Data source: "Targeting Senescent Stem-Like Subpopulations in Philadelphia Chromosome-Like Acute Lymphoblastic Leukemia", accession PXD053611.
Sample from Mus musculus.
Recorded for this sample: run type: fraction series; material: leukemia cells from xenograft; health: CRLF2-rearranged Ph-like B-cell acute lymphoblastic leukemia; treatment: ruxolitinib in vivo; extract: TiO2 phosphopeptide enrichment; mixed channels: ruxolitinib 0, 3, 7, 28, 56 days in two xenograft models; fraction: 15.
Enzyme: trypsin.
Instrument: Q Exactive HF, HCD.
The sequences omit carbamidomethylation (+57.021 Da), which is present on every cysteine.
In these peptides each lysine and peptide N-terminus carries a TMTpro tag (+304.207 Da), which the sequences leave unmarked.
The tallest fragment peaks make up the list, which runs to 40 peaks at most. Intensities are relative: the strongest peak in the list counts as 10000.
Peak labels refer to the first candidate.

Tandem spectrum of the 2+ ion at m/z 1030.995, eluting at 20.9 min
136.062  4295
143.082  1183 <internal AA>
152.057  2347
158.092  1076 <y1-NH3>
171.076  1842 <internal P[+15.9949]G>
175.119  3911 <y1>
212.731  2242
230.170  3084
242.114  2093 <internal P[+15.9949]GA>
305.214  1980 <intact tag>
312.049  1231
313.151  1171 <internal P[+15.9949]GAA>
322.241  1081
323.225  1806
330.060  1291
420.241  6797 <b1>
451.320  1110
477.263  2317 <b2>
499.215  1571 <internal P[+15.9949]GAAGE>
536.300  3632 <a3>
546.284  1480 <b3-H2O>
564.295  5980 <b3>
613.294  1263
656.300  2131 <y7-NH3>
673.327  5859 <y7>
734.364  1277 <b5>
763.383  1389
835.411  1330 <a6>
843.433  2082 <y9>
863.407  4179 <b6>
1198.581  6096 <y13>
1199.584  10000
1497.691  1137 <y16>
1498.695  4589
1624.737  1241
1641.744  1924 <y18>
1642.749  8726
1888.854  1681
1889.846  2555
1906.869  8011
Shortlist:
#1 DGSP[+15.9949]GEP[+15.9949]GANGLP[+15.9949]GAAGER (confidence 0.40)
Precursor neutral mass: 2059.975 Da